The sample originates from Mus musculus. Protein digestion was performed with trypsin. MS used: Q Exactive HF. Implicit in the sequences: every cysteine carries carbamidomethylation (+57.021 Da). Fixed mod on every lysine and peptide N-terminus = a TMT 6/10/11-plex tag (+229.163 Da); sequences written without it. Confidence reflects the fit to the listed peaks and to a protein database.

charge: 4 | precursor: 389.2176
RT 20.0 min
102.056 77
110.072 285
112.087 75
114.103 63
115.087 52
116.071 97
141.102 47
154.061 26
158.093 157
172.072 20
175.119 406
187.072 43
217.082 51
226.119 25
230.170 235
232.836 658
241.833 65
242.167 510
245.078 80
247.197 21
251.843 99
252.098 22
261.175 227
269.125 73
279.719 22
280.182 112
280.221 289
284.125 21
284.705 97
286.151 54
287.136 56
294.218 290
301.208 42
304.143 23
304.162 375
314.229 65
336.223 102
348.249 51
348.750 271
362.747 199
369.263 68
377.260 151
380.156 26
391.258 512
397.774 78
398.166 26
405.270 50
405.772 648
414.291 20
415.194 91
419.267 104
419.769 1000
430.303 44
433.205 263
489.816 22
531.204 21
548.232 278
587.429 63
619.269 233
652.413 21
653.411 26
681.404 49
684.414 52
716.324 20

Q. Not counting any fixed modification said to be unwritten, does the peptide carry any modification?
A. No, there is none to report.

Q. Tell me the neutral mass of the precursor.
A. Mass (neutral) 1552.841 Da, computed as (m/z − 1.00728) × 4.

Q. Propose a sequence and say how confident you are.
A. KHGGPADEER (0.99)

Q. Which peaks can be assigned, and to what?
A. y1 = 175.119, y2 = 304.162, y3 = 433.205, y4 = 548.232, y5 = 619.269, y6 = 716.324, b1 = 587.429, b1^2 = 294.218, b2^2 = 362.747, b2^3 = 242.167, b3^2 = 391.258, b3^3 = 261.175, b4^2 = 419.769, b4^3 = 280.182, y1-17 = 158.093, y2-18 = 286.151, y2-17 = 287.136, y3-18 = 415.194, y4-17 = 531.204, AD internal = 187.072, DE-28 internal = 217.082, GPA internal = 226.119, DE internal = 245.078, PAD internal = 284.125, imm. E = 102.056, imm. H = 110.072, imm. R-17 = 112.087, cleaved tag = 230.170

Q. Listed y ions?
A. y1, y2, y3, y4, y5 and y6.

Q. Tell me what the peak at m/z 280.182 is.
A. m/z 280.182: b4^3, the first 4 residues (KHGG), charge 3+.

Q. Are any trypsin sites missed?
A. 1, namely after K1.

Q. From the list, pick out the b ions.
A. b1, b2, b3 and b4.